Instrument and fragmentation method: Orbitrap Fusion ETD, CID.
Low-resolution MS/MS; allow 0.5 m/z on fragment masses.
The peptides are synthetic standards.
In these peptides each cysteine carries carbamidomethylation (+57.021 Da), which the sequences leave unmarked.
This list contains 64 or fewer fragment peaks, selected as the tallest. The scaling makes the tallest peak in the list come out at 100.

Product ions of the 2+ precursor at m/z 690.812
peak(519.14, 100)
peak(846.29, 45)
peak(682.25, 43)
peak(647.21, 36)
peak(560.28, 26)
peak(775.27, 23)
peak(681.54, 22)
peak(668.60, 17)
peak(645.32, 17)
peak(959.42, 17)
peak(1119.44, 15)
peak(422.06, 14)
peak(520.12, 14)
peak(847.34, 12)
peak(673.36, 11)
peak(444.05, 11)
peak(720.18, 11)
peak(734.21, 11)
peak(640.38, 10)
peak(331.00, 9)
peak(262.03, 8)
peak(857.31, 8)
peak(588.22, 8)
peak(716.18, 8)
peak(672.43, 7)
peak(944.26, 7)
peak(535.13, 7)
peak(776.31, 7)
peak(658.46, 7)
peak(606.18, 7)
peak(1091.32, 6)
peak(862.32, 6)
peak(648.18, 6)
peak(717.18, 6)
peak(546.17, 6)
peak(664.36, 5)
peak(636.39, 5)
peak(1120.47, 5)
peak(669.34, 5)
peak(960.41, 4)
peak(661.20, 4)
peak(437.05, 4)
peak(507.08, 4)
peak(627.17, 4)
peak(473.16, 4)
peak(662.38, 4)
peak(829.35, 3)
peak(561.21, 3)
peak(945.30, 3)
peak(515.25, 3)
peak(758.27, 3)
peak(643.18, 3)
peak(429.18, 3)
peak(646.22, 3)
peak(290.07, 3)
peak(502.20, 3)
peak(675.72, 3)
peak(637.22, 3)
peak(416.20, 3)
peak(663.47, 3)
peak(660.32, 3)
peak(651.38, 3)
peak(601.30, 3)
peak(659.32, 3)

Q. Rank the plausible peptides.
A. TCCIAQKPSCR, 99%

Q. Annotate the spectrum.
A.
y4: 519.14
y7: 846.29
y5: 647.21
y9 2+: 560.28
y6: 775.27
prec-H2O 2+: 681.54
y8: 959.42
y9: 1119.44
b3 or y3: 422.06
y4 iso1: 520.12
y7 iso1: 847.34
b6: 734.21
y10 2+: 640.38
b2: 262.03
b5-H2O: 588.22
b6-H2O: 716.18
b4: 535.13
y6 iso1: 776.31
b5: 606.18
b7: 862.32
y5 iso1: 648.18
y9 iso1: 1120.47
y8 iso1: 960.41
a4: 507.08
y7-NH3: 829.35
y6-NH3: 758.27
y4-NH3: 502.20

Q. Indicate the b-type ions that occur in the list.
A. b2, b4, b5, b6 and b7.